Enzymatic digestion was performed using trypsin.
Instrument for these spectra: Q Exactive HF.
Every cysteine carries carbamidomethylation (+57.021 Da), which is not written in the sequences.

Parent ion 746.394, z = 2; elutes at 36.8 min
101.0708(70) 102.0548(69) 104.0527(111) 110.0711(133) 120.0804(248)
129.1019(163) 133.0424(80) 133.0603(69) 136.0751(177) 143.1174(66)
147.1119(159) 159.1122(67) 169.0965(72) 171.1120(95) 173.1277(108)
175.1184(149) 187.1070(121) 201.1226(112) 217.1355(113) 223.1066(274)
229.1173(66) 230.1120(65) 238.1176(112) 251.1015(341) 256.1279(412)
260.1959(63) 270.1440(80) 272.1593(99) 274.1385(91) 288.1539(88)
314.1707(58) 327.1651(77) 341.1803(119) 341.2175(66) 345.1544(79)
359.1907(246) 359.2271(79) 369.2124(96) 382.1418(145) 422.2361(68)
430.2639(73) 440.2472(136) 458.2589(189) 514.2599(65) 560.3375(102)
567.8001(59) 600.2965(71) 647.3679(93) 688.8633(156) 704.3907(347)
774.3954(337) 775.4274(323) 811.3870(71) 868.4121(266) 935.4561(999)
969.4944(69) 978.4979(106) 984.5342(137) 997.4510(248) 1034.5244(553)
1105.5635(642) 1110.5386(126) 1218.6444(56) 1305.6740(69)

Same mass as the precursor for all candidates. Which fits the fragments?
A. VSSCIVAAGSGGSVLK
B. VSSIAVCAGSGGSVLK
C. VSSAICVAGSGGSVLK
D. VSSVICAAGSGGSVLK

B, which is VSSIAVCAGSGGSVLK.

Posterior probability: 99%
Fragment assignments: 129.1019 = y1-H2O | 133.0424 = imm. C(cam) | 143.1174 = internal AV-CO | 147.1119 = y1 | 159.1122 = a2 | 169.0965 = b2-H2O | 171.1120 = internal AV | 173.1277 = internal SI-CO | 187.1070 = b2 | 201.1226 = internal SI | 256.1279 = b3-H2O | 260.1959 = y2 | 270.1440 = internal SSI-H2O | 272.1593 = internal SIA | 274.1385 = b3 | 288.1539 = internal SSI | 359.1907 = internal SSIA | 369.2124 = b4-H2O | 430.2639 = a5 | 440.2472 = b5-H2O | 458.2589 = b5 | 560.3375 = y6 | 647.3679 = y7 | 704.3907 = y8 | 775.4274 = y9 | 935.4561 = y10 | 1034.5244 = y11 | 1105.5635 = y12 | 1218.6444 = y13 | 1305.6740 = y14